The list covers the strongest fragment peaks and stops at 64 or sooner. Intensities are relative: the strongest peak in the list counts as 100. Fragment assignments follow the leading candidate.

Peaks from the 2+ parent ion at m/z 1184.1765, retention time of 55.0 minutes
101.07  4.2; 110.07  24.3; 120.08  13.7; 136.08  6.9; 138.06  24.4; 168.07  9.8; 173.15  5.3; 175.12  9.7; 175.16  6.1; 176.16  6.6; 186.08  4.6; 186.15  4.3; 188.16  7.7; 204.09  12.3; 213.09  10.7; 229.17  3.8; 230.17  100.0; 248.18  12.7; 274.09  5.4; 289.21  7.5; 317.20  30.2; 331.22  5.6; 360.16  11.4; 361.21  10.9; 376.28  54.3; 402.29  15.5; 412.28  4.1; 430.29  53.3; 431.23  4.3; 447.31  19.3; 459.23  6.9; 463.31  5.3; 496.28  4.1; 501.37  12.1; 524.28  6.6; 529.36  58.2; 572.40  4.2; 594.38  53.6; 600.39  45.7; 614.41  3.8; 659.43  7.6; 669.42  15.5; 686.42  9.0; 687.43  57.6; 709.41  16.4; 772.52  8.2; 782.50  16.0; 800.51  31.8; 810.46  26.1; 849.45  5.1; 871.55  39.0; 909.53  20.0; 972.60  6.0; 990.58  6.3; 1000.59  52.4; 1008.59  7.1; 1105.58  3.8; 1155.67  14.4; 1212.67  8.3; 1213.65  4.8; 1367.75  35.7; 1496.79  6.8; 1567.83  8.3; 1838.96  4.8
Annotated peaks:
y1 +K[+229.1629]: 376.28
y2 +A: 447.31
y3 +F: 594.38
y4 +D: 709.41
y5 +T: 810.46
y6 +V: 909.53
y7 +V: 1008.59
y8 +F: 1155.67
y10 +PD: 1367.75
y11 +E: 1496.79
y12 +A: 1567.83
y15 +ASL: 1838.96
b1 +[+229.1629]-S: 317.20
b2 +L: 430.29
b3 +V: 529.36
b4 +A: 600.39
b5 +S: 687.43
b6 +L: 800.51
b7 +A: 871.55
b8 +E: 1000.59
b10 +PD: 1212.67
y7-H2O: 990.58
b2-H2O: 412.28
b5-H2O: 669.42
b6-H2O: 782.50
a1: 289.21
a2: 402.29
a3: 501.37
a4: 572.40
a5: 659.43
a6: 772.52
a8: 972.60
int PD: 213.09
int PDF: 360.16
int PDFV: 459.23
F immonium: 120.08
tag ion: 230.17
Shortlist: {"[+229.1629]-SLVASLAEPDFVVTDFAK[+229.1629]": "probable, 90%"}
Elemental formula: C104[13C]8H177N21[15N]2O32
Calculated monoisotopic mass: 2366.3139 Da
Error: +10.4 ppm
Cleavages seen: 16 of 17
From protein: Ubiquitin-like modifier-activating enzyme 1 (UBA1, P22314)
Residues: 305-322
Species: Homo sapiens

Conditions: Species of origin: Homo sapiens. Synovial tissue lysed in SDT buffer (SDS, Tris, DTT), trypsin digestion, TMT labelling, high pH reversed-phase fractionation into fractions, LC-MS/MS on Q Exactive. Conditions of this sample: run type: fraction series; material: synovial tissue; mixed groups: rheumatoid arthritis pools and osteoarthritis pools; extract: high pH reversed-phase peptide fraction. Digestion was done with trypsin. Acquired on Q Exactive with HCD.